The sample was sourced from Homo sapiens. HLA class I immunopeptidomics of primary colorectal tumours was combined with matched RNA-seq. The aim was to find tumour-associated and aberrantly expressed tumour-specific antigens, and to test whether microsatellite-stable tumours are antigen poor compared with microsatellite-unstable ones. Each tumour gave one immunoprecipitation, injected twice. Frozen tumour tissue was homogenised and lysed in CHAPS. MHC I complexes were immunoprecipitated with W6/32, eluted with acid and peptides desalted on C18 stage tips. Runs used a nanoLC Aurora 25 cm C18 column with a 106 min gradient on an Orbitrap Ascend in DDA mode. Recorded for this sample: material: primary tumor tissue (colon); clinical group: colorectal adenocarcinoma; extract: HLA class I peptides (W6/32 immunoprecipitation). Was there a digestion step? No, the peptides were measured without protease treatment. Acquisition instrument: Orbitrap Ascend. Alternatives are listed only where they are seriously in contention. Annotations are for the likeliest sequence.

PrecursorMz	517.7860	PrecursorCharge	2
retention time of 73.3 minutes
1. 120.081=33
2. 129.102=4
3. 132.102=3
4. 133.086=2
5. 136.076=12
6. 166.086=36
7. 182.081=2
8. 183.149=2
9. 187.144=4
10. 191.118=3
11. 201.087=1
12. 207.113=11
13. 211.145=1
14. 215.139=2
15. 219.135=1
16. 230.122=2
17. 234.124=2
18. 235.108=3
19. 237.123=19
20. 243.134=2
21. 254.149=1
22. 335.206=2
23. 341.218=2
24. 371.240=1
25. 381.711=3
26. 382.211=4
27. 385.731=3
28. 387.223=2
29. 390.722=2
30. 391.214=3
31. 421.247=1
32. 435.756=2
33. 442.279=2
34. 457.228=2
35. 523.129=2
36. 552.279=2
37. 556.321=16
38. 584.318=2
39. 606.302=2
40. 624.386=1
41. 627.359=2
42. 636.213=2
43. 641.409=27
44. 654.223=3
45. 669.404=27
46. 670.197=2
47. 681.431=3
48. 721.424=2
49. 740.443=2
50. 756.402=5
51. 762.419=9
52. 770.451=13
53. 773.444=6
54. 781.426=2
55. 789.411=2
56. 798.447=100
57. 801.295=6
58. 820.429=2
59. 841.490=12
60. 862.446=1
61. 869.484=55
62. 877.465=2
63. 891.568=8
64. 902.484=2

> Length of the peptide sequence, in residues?
Number of residues: 9.

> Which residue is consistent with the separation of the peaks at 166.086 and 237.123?
The step is 71.037; alanine (A) has residue mass 71.037 and matches it.

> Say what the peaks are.
y1 166.086 | y2 237.123 | y7 820.429 | b2 215.139 | b3 371.240 | b4 442.279 | b5 556.321 | b6 669.404 | b6++ 335.206 | b7 798.447 | b8 869.484 | b7-NH3 781.426 | b7-H2O++ 390.722 | b7-NH3++ 391.214 | a2 187.144 | a6 641.409 | a7 770.451 | a8 841.490 | int(EA) 201.087 | int(IE) 243.134 | F immonium 120.081

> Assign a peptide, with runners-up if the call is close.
{"TLRANIEAF": 0.99}